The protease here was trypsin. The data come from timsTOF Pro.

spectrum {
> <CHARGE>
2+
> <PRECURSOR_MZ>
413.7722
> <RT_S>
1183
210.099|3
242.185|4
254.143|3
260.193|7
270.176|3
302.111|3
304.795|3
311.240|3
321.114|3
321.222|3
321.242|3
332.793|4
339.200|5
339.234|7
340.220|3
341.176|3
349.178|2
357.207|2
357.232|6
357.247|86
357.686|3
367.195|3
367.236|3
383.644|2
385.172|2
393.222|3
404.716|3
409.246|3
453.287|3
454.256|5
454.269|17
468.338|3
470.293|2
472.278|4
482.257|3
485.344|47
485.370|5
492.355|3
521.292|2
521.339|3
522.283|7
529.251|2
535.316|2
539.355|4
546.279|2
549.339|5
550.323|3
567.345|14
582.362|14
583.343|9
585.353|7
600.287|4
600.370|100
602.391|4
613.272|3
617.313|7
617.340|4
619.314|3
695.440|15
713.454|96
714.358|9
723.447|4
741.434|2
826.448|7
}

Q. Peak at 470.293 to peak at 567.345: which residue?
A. The spacing comes out at 97.052. That corresponds to proline (P), residue mass 97.053.

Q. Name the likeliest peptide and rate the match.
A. LLDKPLK 99%

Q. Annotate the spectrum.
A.
- y2-18, 242.185
- y2, 260.193
- y3-17, 340.220
- y6^2+, 357.232
- y3, 357.247
- b4, 470.293
- y4, 485.344
- a5, 539.355
- b5-18, 549.339
- b5-17, 550.323
- b5, 567.345
- y5-18, 582.362
- y5-17, 583.343
- y5, 600.370
- y6-18, 695.440
- y6, 713.454

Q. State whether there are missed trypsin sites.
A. The peptide contains none.